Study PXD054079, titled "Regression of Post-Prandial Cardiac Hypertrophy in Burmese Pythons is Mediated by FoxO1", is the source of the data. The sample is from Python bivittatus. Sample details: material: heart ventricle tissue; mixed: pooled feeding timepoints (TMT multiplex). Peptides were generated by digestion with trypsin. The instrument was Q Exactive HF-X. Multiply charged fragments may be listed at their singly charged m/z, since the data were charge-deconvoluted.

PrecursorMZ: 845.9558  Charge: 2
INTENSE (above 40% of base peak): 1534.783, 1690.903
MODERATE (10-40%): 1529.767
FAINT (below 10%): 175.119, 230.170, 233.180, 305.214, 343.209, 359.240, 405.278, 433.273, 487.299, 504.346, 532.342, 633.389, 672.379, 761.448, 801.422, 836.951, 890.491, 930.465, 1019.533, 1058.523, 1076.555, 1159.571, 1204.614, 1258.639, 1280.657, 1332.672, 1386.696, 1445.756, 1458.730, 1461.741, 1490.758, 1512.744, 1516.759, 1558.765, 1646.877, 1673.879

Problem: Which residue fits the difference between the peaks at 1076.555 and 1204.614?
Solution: With a residue mass of 128.059, glutamine (Q) matches the gap of 128.059.

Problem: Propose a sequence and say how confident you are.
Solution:
1. (tmtpro)-QVTQEEGQQLAR (confident)

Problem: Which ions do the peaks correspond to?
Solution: {"175.119": "y1", "359.240": "y3", "487.299": "y4", "672.379": "y6", "801.422": "y7", "930.465": "y8", "1058.523": "y9", "1159.571": "y10", "1258.639": "y11", "433.273": "b1", "532.342": "b2", "633.389": "b3", "761.448": "b4", "890.491": "b5", "1019.533": "b6", "1076.555": "b7", "1204.614": "b8", "1332.672": "b9", "1445.756": "b10", "405.278": "a1", "504.346": "a2", "836.951": "parent-H2O^2", "1690.903": "parent", "305.214": "intact tag"}

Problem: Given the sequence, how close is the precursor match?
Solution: The calculated m/z comes out at 845.9558, for an error of 0.0 ppm.

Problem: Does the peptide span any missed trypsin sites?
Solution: There are none.

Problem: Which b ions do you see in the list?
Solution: b1, b2, b3, b4, b5, b6, b7, b8, b9 and b10.

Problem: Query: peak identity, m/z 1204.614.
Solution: You are looking at b8 at m/z 1204.614, which corresponds to the first 8 residues (QVTQEEGQ), charge 1+.